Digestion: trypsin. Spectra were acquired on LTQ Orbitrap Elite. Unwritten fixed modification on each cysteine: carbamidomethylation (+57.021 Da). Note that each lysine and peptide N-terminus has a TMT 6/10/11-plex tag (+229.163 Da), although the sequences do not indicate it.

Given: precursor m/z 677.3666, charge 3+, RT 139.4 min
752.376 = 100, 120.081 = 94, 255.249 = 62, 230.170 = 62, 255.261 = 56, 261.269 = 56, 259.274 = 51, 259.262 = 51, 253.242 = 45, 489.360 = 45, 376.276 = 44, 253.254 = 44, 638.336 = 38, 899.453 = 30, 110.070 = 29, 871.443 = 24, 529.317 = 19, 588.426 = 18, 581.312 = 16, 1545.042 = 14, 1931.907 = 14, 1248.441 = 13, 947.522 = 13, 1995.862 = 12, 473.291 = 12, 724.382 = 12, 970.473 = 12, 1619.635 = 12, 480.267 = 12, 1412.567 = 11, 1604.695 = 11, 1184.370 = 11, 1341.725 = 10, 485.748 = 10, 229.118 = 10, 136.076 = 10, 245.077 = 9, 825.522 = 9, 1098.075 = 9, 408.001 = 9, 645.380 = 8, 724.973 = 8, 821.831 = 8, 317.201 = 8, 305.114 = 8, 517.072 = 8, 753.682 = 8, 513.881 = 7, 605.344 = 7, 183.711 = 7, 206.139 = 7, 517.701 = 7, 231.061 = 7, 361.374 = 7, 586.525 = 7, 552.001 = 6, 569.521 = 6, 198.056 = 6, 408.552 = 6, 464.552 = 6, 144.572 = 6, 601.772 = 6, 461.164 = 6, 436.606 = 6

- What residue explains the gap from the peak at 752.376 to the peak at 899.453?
  The step is 147.077; phenylalanine (F) has residue mass 147.068 and matches it.

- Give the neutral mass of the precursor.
  The expression (m/z − 1.00728) × 3 evaluates to 2029.078 Da.

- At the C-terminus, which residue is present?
  Residue: lysine (K).

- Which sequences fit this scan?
  SYTGNFAIDDEVLK
Chance of being right: 99%

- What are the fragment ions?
  120.081,F immonium
136.076,Y immonium
230.170,intact tag
317.201,b1
376.276,y1
480.267,b2
489.360,y2
581.312,b3
588.426,y3
638.336,b4
724.382,a5
752.376,b5
899.453,b6
947.522,y6
970.473,b7

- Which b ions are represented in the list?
  b1, b2, b3, b4, b5, b6 and b7.

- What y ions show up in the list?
  y1, y2, y3 and y6.

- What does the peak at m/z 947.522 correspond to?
  At m/z 947.522 the ion is y6, which denotes the last 6 residues (DDEVLK), charge 1+.

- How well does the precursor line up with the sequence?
  m/z calculated: 677.3664. Resulting error: +0.3 ppm.